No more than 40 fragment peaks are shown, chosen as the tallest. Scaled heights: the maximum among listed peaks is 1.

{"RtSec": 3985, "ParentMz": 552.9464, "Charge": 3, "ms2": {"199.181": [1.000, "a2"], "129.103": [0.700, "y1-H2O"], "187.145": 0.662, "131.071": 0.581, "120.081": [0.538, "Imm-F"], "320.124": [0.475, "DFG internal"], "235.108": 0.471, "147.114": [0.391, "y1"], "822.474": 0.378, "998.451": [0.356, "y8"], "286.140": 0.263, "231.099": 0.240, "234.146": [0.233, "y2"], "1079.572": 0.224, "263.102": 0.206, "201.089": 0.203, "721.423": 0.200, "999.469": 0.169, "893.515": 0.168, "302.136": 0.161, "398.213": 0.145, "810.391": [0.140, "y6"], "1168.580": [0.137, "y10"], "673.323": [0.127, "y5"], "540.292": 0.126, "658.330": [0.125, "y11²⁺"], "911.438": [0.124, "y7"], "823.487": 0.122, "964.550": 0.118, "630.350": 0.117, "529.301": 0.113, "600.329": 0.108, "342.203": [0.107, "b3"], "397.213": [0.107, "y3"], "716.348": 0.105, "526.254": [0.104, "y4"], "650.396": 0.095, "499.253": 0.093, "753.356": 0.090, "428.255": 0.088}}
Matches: {"IIDFGLSTHFEYSK": "almost certain"}
PTMs: none; Elemental formula: C78H113N17O23; Theoretical neutral mass: 1655.8195 Da; Error: -1.3 ppm; From protein: Calcium-dependent protein kinase 4 (CDPK4, Q8IBS5); Residues: 213-226; Organism: Plasmodium falciparum
Probably mixed in: TLKGETTTEAVDAATAEKVFK, 4+, precursor 553.29. Ions: 529.301 [b5] | 630.350 [b6] | 650.396 [y5] | 822.474 [y7] | 893.515 [y8] | 964.550 [y9]

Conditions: The sample under study is from Plasmodium falciparum 3D7. The sample: strain: 3D7. The enzyme used for digestion was trypsin. Mass spectrometer: Q Exactive HF-X. Fragmentation method: HCD.